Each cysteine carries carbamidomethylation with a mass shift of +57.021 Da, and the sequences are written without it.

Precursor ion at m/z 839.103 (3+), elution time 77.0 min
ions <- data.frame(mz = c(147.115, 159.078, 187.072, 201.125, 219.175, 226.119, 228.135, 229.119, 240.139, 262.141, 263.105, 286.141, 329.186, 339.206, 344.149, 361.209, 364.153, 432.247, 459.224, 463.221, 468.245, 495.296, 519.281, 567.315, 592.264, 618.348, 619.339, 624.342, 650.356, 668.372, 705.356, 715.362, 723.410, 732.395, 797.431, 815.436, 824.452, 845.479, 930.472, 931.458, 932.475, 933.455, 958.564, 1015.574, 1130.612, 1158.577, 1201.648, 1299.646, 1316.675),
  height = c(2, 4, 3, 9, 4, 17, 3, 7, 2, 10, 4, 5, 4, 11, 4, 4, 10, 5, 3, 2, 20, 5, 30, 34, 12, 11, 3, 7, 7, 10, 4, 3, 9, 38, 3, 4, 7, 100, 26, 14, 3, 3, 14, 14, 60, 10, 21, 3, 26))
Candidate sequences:
#1 GVPQIEVTFDIDAN[Deamidated]GILNVSAVDK	99%
Modifications: deamidation on N14
Elemental formula: C111H179N27O39
Bond coverage: 17 of 23
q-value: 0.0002
Source protein: Heat shock cognate 71 kDa protein (HSPA8, P11142)
Position in protein: 470-493
Species: Homo sapiens
Residues whose order the peaks leave open: G1-I5, F9-I11
Interpreted peaks: 147.115 [y1+] | 262.141 [y2+] | 361.209 [y3+] | 432.247 [y4+] | 519.281 [y5+] | 618.348 [y6+] | 732.395 [y7+] | 845.479 [y8+] | 958.564 [y9+] | 1015.574 [y10+] | 1130.612 [y11+] | 1201.648 [y12+] | 1316.675 [y13+] | 495.296 [b5+] | 624.342 [b6+] | 723.410 [b7+] | 824.452 [b8+] | 715.362 [y7-NH3+] | 1299.646 [y13-NH3+] | 159.078 [internal SA] | 187.072 [internal DA] | 201.125 [internal VT] | 226.119 [internal PQ] | 228.135 [internal LN] | 229.119 [internal EV] | 263.105 [internal FD] | 286.141 [internal N[Deamidated]GI] | 339.206 [internal PQI] | 344.149 [internal DID] | 364.153 [internal TFD] | 463.221 [internal VTFD] | 468.245 [internal PQIE] | 567.315 [internal PQIEV]

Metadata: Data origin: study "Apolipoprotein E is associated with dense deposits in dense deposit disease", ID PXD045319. The sample was prepared from Homo sapiens. FFPE kidney sections; glomeruli laser-microdissected, heat-extracted in Tris/zwittergent, reduced (TCEP), alkylated, trypsin/LysC digested; nanoLC C18 80-min gradient, DDA on Orbitrap Exploris 480 or Q Exactive HF. The sample: material: laser-microdissected glomeruli (FFPE kidney biopsy); clinical group: C3 glomerulonephritis. The protease used was trypsin.